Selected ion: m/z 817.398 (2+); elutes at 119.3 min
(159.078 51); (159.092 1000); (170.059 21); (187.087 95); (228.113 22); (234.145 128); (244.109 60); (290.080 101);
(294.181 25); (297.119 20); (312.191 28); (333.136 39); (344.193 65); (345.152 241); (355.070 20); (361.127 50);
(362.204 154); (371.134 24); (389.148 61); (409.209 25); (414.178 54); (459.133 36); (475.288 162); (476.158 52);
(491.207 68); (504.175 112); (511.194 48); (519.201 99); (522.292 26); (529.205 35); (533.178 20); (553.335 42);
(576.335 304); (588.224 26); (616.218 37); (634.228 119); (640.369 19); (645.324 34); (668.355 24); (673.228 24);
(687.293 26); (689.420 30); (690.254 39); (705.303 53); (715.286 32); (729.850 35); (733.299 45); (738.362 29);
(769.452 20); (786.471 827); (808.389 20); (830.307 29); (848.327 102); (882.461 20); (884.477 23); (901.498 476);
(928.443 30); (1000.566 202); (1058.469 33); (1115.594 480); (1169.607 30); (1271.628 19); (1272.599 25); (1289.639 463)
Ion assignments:
234.145,y2 +SK
362.204,y3 +Q
475.288,y4 +L
576.335,y5 +T
689.420,y6 +I
786.471,y7 +P
901.498,y8 +D
1000.566,y9 +V
1115.594,y10 +D
1289.639,y11 +C(+71.04)
645.324,y11++
738.362,y12++ +W
159.078,b2 +TG
345.152,b3 +W
519.201,b4 +C(+71.04)
634.228,b5 +D
733.299,b6 +V
848.327,b7 +D
1058.469,b9 +PI
1272.599,b11 +TL
344.193,y3-H2O
769.452,y7-NH3
884.477,y8-NH3
1271.628,y11-H2O
729.850,y12-NH3++
616.218,b5-H2O
715.286,b6-H2O
830.307,b7-H2O
491.207,a4
705.303,a6
808.389,parent-H2O++
244.109,int GW
290.080,int C(+71.04)D
294.181,int PIT-H2O
312.191,int PIT
389.148,int C(+71.04)DV
476.158,int WC(+71.04)D
504.175,int C(+71.04)DVD
533.178,int GWC(+71.04)D
553.335,int PITLQ
640.369,int PITLQS
159.092,immonium W
Likeliest peptide: TGWC(+71.04)DVDPITLQSK (confidence 0.75); alternatively TGWC(+71.04)DVDPLTLQSK (confidence 0.15)
The I/L forms fit the peaks equally well.
Neutral mass: 1632.781 Da

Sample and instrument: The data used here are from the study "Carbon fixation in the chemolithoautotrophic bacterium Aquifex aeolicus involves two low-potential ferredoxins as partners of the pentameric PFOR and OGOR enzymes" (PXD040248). organism=Aquifex aeolicus. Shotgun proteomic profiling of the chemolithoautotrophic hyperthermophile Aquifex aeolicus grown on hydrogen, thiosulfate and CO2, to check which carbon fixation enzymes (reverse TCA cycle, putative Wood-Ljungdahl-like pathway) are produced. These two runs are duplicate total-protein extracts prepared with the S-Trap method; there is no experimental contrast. Sample conditions: strain: VF5; material: cells; medium: SME mineral medium with H2/CO2 and thiosulfate; time: late exponential phase; extract: soluble fraction. The enzyme used for digestion was trypsin. The spectra come from Q Exactive, and fragmentation was by HCD.